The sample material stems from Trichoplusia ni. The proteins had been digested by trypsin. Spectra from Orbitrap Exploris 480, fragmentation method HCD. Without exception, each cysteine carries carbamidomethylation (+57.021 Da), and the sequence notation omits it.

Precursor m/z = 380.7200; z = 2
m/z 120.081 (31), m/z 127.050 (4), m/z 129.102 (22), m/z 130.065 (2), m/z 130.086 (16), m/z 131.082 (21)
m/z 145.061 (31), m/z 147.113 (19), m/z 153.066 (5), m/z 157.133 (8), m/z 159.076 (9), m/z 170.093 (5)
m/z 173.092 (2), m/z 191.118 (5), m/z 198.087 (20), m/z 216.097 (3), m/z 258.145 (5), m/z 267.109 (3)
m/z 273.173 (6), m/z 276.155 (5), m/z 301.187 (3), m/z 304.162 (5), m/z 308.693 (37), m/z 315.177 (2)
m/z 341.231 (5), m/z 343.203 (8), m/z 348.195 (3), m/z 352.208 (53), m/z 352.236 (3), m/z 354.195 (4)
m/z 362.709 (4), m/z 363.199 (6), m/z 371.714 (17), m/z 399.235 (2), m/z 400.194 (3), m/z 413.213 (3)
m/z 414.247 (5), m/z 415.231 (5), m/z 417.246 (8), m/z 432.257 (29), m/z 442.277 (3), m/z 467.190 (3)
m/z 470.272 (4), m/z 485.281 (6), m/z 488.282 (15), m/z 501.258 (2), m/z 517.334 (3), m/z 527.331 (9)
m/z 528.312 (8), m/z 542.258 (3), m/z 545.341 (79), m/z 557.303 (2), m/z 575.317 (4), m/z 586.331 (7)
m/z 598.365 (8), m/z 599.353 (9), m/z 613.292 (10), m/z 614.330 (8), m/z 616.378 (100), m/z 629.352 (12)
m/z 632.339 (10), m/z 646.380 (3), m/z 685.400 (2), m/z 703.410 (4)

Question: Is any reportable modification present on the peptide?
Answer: No modification to report.

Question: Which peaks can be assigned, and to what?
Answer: {"147.11": "y1 +K", "276.16": "y2 +E", "432.26": "y3 +R", "545.34": "y4 +I", "273.17": "y4++", "616.38": "y5 +A", "308.69": "y5++", "703.41": "y6 +S", "352.21": "y6++", "145.06": "b2 +GS", "216.10": "b3 +A", "485.28": "b5 +IR", "614.33": "b6 +E", "129.10": "y1-H2O", "130.09": "y1-NH3", "258.15": "y2-H2O", "414.25": "y3-H2O", "415.23": "y3-NH3", "527.33": "y4-H2O", "528.31": "y4-NH3", "598.37": "y5-H2O", "599.35": "y5-NH3", "685.40": "y6-H2O", "343.20": "y6-H2O++", "127.05": "b2-H2O", "198.09": "b3-H2O", "586.33": "a6", "371.71": "p-H2O++", "131.08": "internal-SA-CO", "159.08": "internal-SA", "341.23": "internal-AIR", "399.24": "internal-IRE", "470.27": "internal-AIRE"}

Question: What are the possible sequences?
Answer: GSAIREK
Match confidence: firm

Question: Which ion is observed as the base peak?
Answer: The ion y5 accounts for m/z 616.378: the last 5 residues (AIREK), charge 1+.

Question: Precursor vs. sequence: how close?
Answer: Theoretical m/z = 380.7192, thus error = +2.0 ppm.